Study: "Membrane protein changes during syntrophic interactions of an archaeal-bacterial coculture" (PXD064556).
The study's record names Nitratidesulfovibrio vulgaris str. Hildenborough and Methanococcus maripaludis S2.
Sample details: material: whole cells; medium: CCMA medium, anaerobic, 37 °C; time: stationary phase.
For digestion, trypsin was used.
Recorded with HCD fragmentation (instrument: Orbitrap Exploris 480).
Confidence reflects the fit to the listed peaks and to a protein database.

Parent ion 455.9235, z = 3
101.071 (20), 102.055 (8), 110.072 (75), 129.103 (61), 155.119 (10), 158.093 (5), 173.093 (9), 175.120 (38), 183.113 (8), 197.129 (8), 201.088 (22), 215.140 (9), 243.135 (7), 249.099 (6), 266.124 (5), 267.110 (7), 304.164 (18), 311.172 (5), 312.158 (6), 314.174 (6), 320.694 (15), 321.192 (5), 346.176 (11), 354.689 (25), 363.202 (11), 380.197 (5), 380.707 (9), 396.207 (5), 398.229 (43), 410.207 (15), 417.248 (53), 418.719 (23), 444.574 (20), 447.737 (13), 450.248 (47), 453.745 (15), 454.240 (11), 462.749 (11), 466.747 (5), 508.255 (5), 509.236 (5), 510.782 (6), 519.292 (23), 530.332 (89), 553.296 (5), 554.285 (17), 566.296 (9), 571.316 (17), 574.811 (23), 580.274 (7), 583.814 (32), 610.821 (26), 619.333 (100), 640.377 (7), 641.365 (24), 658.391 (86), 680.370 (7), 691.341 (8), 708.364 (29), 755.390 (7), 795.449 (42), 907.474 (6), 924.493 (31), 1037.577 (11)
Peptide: KAEIEHQLLER [50%] / KAELEHQLLER [50%]
Leucine and isoleucine cannot be told apart here.
Measured neutral mass: 1364.749 Da
Assignments for the leading candidate:
101.071 20 immonium Q
102.055 8 immonium E
110.072 75 immonium H
129.103 61 ?
155.119 10 ?
158.093 5 y1-NH3
173.093 9 internal-AE-CO
175.120 38 y1
183.113 8 b2-NH3
197.129 8 ?
201.088 22 internal-AE
215.140 9 internal-EI-CO
243.135 7 internal-EI
249.099 6 internal-EH-H2O
266.124 5 internal-HQ
267.110 7 internal-EH
304.164 18 y2
311.172 5 b3-H2O
312.158 6 b3-NH3
314.174 6 internal-AEI
320.694 15 y5-H2O²⁺
321.192 5 ?
346.176 11 b6-NH3²⁺
354.689 25 b6²⁺
363.202 11 ?
380.197 5 internal-IEH
380.707 9 ?
396.207 5 ?
398.229 43 y6²⁺
410.207 15 b7-NH3²⁺
417.248 53 y3
418.719 23 b7²⁺
444.574 20 ?
447.737 13 ?
450.248 47 precursor-NH3³⁺
453.745 15 y7-H2O²⁺
454.240 11 y7-NH3²⁺
462.749 11 y7²⁺
466.747 5 b8-NH3²⁺
508.255 5 internal-IEHQ
509.236 5 internal-EIEH
510.782 6 y8-NH3²⁺
519.292 23 y8²⁺
530.332 89 y4
553.296 5 b5-H2O
554.285 17 b5-NH3
566.296 9 ?
571.316 17 b5
574.811 23 y9-H2O²⁺
580.274 7 ?
583.814 32 y9²⁺
610.821 26 y10-NH3²⁺
619.333 100 y10²⁺
640.377 7 y5-H2O
641.365 24 y5-NH3
658.391 86 y5
680.370 7 ?
691.341 8 b6-NH3
708.364 29 b6
755.390 7 ?
795.449 42 y6
907.474 6 y7-NH3
924.493 31 y7
1037.577 11 y8